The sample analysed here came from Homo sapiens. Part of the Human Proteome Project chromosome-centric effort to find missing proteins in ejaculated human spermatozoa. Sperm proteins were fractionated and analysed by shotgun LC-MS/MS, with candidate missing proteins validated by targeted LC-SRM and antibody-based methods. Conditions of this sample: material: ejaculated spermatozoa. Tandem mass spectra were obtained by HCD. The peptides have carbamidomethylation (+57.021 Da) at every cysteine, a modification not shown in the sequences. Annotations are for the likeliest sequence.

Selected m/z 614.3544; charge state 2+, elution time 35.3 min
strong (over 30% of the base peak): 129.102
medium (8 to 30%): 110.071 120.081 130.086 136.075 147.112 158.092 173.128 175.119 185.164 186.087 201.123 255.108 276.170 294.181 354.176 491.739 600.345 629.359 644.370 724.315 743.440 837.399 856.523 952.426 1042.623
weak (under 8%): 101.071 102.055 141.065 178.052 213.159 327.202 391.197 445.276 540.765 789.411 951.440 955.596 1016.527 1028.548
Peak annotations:
147.112 y1 +K
445.276 y4 +AQV
644.370 y6 +AQ
743.440 y7 +V
856.523 y8 +L
955.596 y9 +V
1042.623 y10 +S
186.087 b2 +NA
129.102 y1-H2O
130.086 y1-NH3
255.108 b3-H2O
354.176 b4-H2O
158.092 a2
101.071 imm Q
Peptide: NASVLVAQAQVK
Probability correct: 99%
Other contenders: none in contention
Mods: none
Chemical formula: C53H94N16O17
Precursor mass error: -3.3 ppm
Share of listed intensity explained: 52%
Protein: Outer dynein arm-docking complex subunit 4 (ODAD4, Q96NG3)
Protein positions: 438-449
Organism: Homo sapiens
Neutral mass: 1226.694 Da
Stretches of unproven order: N1-A2, A7-Q8, A9-V11